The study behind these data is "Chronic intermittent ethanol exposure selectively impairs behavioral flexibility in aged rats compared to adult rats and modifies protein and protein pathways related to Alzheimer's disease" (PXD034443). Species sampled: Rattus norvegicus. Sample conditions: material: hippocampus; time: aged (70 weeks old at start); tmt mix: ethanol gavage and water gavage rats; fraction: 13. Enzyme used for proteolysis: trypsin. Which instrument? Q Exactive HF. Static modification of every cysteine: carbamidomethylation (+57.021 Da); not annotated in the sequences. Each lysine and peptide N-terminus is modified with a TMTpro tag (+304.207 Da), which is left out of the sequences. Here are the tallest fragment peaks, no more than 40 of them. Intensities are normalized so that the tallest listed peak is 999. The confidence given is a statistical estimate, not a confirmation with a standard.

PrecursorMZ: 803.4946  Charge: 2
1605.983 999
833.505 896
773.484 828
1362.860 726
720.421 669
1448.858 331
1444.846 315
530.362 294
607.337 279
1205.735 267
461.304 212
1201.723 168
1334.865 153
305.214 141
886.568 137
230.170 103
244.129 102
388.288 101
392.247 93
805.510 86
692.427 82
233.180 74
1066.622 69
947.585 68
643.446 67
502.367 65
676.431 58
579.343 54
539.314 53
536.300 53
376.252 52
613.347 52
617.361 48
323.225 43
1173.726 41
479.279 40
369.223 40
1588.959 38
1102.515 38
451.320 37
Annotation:
244.129,y(2)
305.214,whole tag
392.247,b(1)
479.279,b(2)
502.367,int. PK-CO
530.362,int. PK
536.300,b(3)
579.343,a(4)
607.337,b(4)
643.446,int. LPK
676.431,y(3)
692.427,a(5)
720.421,b(5)
773.484,y(4)
805.510,a(6)
833.505,b(6)
886.568,y(5)
1334.865,a(8)
1362.860,b(8)
1605.983,precursor
Possible peptides:
1. SSGALLPKPQ	0.99
Molecular formula: C60[13C]14H126N14[15N]4O20
Calculated mass: 1604.9747 Da
Matched intensity: 73%
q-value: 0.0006
Observed mass: 1604.975 Da
Peptide ends: one end was not made by the enzyme